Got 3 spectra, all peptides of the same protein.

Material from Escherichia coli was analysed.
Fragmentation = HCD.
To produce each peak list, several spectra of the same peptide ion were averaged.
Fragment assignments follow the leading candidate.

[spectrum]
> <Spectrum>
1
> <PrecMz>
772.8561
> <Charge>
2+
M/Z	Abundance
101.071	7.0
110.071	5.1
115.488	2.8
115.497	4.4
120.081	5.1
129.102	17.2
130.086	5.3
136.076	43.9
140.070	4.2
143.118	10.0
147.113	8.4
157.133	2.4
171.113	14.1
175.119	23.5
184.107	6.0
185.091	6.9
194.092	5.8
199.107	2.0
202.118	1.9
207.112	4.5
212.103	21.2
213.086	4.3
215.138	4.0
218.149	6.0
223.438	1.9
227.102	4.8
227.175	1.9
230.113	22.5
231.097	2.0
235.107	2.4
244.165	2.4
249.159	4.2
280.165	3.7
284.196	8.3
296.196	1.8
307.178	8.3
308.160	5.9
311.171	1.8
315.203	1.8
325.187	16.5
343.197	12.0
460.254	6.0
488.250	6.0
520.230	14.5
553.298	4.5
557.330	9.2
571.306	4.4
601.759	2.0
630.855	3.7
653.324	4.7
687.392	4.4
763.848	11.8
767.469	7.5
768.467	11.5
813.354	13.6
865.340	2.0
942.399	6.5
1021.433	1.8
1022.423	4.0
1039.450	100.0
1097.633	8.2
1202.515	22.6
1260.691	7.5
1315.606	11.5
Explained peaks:
* 175.119 = y1
* 653.324 = y5
* 813.354 = y6
* 942.399 = y7
* 1039.450 = y8
* 520.230 = y8^2+
* 1202.515 = y9
* 601.759 = y9^2+
* 1315.606 = y10
* 230.113 = b2
* 343.197 = b3
* 1021.433 = y8-18
* 1022.423 = y8-17
* 212.103 = b2-18
* 213.086 = b2-17
* 325.187 = b3-18
* 488.250 = b4-18
* 101.071 = a1
* 202.118 = a2
* 315.203 = a3
* 763.848 = precursor-18^2+
* 199.107 = int. PE-28
* 215.138 = int. TL
* 227.102 = int. PE
* 136.076 = imm Y
Sequences that fit:
1) QTLYPEC[Carbamidomethyl]SIYDR | firm

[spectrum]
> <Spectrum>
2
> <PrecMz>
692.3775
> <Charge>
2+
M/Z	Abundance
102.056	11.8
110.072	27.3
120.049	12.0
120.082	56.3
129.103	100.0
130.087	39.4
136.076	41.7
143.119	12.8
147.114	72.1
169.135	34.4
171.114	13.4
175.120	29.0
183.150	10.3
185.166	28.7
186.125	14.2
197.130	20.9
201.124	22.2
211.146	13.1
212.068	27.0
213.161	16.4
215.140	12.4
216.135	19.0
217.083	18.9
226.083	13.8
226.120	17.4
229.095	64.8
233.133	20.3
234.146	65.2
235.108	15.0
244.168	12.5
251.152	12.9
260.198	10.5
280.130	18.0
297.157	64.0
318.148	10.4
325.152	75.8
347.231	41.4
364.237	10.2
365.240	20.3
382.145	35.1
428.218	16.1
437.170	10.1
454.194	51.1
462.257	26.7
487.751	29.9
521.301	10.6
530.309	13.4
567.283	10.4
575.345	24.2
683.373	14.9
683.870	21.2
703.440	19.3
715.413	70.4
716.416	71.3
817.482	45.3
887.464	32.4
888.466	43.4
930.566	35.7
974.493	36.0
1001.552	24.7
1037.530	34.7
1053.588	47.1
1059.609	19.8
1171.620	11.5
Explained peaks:
* 147.114 = y1
* 234.146 = y2
* 347.231 = y3
* 462.257 = y4
* 575.345 = y5
* 703.440 = y6
* 817.482 = y7
* 930.566 = y8
* 1059.609 = y9
* 530.309 = y9^2+
* 226.083 = b2
* 325.152 = b3
* 454.194 = b4
* 567.283 = b5
* 1037.530 = b9
* 129.103 = y1-18
* 130.087 = y1-17
* 216.135 = y2-18
* 521.301 = y9-18^2+
* 437.170 = b4-17
* 297.157 = a3
* 683.373 = precursor-18^2+
* 683.870 = precursor-17^2+
* 102.056 = imm E
Sequences that fit:
1) Q[Gln->pyro-Glu]NVELNKLDLSK | firm

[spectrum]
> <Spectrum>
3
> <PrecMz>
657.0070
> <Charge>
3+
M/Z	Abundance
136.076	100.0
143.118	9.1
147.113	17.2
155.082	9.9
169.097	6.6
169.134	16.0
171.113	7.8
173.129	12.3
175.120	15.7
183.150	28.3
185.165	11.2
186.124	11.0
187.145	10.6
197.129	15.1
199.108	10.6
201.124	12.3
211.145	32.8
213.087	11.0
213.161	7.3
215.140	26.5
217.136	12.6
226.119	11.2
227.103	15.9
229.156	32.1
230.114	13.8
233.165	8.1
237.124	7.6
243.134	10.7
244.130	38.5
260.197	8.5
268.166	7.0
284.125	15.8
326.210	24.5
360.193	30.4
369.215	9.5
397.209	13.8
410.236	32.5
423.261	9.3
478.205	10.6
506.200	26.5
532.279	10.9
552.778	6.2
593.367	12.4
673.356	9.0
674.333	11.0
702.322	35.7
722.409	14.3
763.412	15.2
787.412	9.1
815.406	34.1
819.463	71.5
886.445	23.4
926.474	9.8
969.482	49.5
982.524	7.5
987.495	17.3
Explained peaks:
* 147.113 = y1
* 260.197 = y2
* 423.261 = y3
* 593.367 = y5
* 722.409 = y6
* 819.463 = y7
* 410.236 = y7^2+
* 982.524 = y8
* 506.200 = b5
* 702.322 = b7
* 815.406 = b8
* 886.445 = b9
* 987.495 = b10
* 969.482 = b10-18
* 155.082 = a2
* 226.119 = a3
* 478.205 = a5
* 674.333 = a7
* 787.412 = a8
* 143.118 = int. GL-28
* 169.134 = int. PV-28
* 171.113 = int. GL
* 185.165 = int. VI-28
* 197.129 = int. PV
* 199.108 = int. PE-28
* 213.161 = int. VI
* 227.103 = int. PE
* 284.125 = int. PEG
* 397.209 = int. PEGL
* 673.356 = int. PEGLYL
* 136.076 = imm Y
Sequences that fit:
1) Q[Gln->pyro-Glu]AADHPVIATYPEGLYLK | firm

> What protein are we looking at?
Ribosomal RNA large subunit methyltransferase I (rlmI, P75876).

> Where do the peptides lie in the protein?
QTLYPECSIYDR (145-156), QNVELNKLDLSK (261-272), QAADHPVIATYPEGLYLK (372-389).

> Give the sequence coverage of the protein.
42 of the 396 residues, or 11%.